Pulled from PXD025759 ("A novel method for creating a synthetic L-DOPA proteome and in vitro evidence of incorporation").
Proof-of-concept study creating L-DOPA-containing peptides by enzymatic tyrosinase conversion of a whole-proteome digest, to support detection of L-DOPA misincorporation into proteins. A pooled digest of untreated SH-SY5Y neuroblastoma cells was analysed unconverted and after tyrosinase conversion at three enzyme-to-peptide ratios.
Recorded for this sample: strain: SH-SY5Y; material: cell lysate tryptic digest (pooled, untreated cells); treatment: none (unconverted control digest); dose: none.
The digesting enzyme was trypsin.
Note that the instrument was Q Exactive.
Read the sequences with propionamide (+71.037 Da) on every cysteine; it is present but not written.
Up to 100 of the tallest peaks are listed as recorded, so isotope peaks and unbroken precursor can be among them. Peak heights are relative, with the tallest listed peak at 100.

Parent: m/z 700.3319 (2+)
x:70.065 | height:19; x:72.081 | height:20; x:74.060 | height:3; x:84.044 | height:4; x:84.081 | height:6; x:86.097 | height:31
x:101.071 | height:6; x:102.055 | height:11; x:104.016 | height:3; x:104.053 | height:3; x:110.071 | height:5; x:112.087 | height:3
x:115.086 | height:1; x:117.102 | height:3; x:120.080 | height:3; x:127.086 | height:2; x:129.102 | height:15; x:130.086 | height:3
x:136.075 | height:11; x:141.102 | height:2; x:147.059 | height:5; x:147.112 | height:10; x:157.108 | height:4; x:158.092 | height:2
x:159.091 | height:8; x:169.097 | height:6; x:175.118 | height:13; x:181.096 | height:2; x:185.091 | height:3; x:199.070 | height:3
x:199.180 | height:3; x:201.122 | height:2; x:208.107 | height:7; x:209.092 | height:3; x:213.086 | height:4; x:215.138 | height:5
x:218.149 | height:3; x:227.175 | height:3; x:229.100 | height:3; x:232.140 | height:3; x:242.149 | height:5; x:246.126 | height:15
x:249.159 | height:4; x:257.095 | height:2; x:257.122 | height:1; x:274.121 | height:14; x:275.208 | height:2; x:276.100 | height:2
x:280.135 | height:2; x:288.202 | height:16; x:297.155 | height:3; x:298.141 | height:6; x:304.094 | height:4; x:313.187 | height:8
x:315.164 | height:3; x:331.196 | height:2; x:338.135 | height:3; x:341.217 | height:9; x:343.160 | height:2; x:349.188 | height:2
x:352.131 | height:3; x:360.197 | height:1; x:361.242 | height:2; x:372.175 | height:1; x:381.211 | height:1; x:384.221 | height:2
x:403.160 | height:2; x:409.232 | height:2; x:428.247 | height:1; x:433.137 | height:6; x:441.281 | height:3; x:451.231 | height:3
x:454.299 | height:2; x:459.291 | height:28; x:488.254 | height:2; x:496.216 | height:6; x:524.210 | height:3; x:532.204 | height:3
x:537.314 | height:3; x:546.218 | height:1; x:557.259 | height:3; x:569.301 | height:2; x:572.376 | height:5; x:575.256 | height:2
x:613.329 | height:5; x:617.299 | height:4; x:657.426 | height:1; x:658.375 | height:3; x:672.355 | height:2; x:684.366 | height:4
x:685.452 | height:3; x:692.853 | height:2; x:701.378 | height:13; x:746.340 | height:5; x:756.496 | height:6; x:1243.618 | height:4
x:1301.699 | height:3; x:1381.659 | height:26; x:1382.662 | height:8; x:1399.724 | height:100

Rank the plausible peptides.
QPEWLEEQQGR
Certainty: 0.99

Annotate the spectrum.
175.12 y1
232.14 y2
360.20 y3
488.25 y4
617.30 y5
746.34 y6
157.11 y1-18
158.09 y1-17
208.11 b2-18
209.09 b2-17
338.14 b3-17
524.21 b4-17
101.07 a1
70.07 imm P
84.04 imm E-18
86.10 imm L/I
102.06 imm E
112.09 imm R-17
159.09 imm W
Probable second peptide in the scan: VCEEIAIIPSKK, 2+, precursor 700.90. Ions: y1 147.11, b2 274.12, y2 275.21, b3 403.16, y4 459.29, b4 532.20, y5 572.38, y7 756.50